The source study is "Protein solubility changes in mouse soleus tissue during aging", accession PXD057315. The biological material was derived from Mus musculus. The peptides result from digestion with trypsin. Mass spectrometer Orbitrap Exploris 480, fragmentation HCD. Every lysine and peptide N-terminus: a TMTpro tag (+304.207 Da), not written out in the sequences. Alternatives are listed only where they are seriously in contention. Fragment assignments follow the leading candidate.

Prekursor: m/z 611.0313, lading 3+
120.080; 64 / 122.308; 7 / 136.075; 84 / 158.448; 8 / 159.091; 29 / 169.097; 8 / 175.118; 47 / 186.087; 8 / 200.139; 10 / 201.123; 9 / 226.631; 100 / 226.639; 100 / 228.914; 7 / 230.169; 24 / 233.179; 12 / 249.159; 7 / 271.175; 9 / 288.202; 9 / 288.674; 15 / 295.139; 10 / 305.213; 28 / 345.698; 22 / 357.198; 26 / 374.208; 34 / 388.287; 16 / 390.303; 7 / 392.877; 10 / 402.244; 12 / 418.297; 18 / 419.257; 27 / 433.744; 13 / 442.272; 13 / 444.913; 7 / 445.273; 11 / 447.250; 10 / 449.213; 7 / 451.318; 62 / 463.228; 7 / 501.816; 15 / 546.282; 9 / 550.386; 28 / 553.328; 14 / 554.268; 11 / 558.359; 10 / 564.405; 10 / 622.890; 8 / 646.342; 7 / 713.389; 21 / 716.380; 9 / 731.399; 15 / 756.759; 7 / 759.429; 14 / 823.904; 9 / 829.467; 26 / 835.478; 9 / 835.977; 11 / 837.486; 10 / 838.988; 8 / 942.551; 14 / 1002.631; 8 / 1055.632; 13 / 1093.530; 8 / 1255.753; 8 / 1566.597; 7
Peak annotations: y1 +R (175.118), y2 +I (288.202), y3 +N (402.244), y5 +QW (716.380), y6 +I (829.467), y7 +I (942.551), y8 +L (1055.632), y10 +SL (1255.753), y10^3+ (419.257), b2^2+ +RD (288.674), b5^2+ +SLL (445.273), b6 +I (1002.631), b6^2+ (501.816), b7^2+ +I (558.359), y2-NH3 (271.175), b3-NH3 (646.342), b4-NH3 (759.429), Imm-W (159.091), whole tag (305.213)
Top candidate: RDSLLIIQWNIR
Est. probability: 0.99
Mods: only the fixed ones
Molecular formula: C77[13C]7H140N22[15N]2O21
Error: -4.3 ppm
Bonds covered: 8 of 11
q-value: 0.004
Source protein: Myosin-7 (Myh7, Q91Z83)
Neutral mass: 1830.072 Da
Order not shown by the fragments: R1-D2, S3-L4, Q8-W9